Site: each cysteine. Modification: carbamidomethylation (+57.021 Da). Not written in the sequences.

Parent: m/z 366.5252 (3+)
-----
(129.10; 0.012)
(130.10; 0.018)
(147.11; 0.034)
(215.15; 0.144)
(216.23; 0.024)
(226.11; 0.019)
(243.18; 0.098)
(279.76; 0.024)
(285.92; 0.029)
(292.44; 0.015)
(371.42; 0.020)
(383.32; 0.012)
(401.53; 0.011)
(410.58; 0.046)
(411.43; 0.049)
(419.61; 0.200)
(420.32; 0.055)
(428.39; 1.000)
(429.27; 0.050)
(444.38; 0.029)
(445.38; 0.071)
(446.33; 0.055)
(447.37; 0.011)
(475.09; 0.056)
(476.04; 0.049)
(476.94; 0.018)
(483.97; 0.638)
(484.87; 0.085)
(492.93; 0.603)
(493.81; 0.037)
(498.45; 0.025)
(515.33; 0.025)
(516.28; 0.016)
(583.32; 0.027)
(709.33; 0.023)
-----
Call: IENGTHIADK [99%]
Elemental formula: C46H76N14O17; Calculated monoisotopic mass: 1096.5513 Da; Intensity explained: 76%; Cleavages seen: 4 of 9; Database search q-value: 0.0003; Taxon: Bdellovibrio bacteriovorus; Order taken from the database: N3-T5, H6-D9
Fragment ions:
-----
(129.10; 0.012) ?
(130.10; 0.018) ?
(147.11; 0.034) y1
(215.15; 0.144) a2
(216.23; 0.024) ?
(226.11; 0.019) ?
(243.18; 0.098) b2
(279.76; 0.024) ?
(285.92; 0.029) ?
(292.44; 0.015) ?
(371.42; 0.020) ?
(383.32; 0.012) ?
(401.53; 0.011) ?
(410.58; 0.046) ?
(411.43; 0.049) ?
(419.61; 0.200) y8-H2O++ or y8-NH3++
(420.32; 0.055) ?
(428.39; 1.000) y8++
(429.27; 0.050) ?
(444.38; 0.029) ?
(445.38; 0.071) ?
(446.33; 0.055) ?
(447.37; 0.011) ?
(475.09; 0.056) ?
(476.04; 0.049) ?
(476.94; 0.018) ?
(483.97; 0.638) y9-H2O++
(484.87; 0.085) ?
(492.93; 0.603) y9++
(493.81; 0.037) ?
(498.45; 0.025) ?
(515.33; 0.025) b5
(516.28; 0.016) ?
(583.32; 0.027) y5
(709.33; 0.023) ?
-----

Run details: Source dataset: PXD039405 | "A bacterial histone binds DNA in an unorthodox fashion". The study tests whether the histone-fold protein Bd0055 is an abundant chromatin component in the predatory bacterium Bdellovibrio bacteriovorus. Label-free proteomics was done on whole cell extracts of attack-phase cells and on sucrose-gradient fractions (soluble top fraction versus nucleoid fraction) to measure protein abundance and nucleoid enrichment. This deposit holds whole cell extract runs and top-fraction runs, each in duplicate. Recorded for this sample: organism: Bdellovibrio bacteriovorus; material: cells; extract: sucrose gradient top fraction (soluble cytosolic proteins); method: LTQ Orbitrap Velos, CID, 120 min stepped gradient. Protein cleavage by trypsin. Note that fragmentation was by CID. Fragment tolerance: 0.5 m/z.